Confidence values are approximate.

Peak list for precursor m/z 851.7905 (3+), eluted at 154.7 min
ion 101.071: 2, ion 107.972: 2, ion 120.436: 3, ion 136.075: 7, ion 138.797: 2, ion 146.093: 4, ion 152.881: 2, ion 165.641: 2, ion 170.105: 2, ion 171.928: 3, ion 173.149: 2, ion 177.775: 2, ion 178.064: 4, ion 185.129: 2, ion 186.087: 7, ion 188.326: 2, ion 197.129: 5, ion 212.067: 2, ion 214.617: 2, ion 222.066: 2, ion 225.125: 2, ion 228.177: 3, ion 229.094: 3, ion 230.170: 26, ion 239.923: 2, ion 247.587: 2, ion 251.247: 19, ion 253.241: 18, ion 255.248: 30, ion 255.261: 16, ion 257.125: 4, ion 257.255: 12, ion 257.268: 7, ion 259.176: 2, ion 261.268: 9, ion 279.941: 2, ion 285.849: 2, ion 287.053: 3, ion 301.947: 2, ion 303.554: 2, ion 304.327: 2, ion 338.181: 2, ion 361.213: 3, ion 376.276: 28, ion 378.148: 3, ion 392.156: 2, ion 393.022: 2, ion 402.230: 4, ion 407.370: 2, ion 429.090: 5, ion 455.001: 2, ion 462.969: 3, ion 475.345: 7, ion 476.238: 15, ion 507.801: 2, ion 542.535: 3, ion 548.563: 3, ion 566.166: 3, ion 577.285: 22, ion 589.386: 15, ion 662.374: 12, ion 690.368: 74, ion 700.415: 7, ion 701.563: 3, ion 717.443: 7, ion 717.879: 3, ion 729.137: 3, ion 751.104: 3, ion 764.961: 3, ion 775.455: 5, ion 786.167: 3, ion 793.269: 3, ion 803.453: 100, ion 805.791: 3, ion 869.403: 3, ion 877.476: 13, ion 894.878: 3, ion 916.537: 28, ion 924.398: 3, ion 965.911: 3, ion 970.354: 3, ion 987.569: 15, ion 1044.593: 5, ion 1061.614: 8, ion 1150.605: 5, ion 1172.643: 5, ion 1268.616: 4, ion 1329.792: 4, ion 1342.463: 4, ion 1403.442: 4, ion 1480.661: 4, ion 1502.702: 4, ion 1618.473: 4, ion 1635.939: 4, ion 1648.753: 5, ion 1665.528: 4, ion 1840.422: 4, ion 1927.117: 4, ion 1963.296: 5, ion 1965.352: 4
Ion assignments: {"376.276": "y1+ +K(tmt)", "475.345": "y2+ +V", "589.386": "y3+ +N", "717.443": "y4+ +Q", "877.476": "y5+ +C(cam)", "1268.616": "y8+ +NNY", "361.213": "b1+ +(tmt)-M", "476.238": "b2+ +D", "577.285": "b3+ +T", "690.368": "b4+ +L", "803.453": "b5+ +L", "916.537": "b6+ +I", "987.569": "b7+ +A", "1044.593": "b8+ +G", "1172.643": "b9+ +Q", "700.415": "y4-NH3+", "662.374": "a4+", "775.455": "a5+", "185.129": "int(IA)", "186.087": "int(GQ)", "229.094": "int(NN)", "257.125": "int(AGQ)", "392.156": "int(NNY)", "101.071": "immonium Q", "136.075": "immonium Y", "230.170": "tag ion"}
Proposed sequence: (tmt)-MDTLLIAGQINNYC(cam)QNVK(tmt)
Assignment confidence: 0.99
Precursor mass error: +0.0 ppm
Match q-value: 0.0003
Taxon: Cyprinodon variegatus
Measured neutral mass: 2552.350 Da
Residues whose order the peaks leave open: N11-Y13

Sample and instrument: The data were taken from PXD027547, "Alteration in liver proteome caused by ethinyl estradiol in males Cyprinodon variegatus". Sample from Cyprinodon variegatus. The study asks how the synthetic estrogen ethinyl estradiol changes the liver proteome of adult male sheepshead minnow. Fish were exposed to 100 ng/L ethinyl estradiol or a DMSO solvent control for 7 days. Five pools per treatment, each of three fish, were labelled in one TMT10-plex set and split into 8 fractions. The peptides result from digestion with trypsin. The data come from LTQ Orbitrap Elite.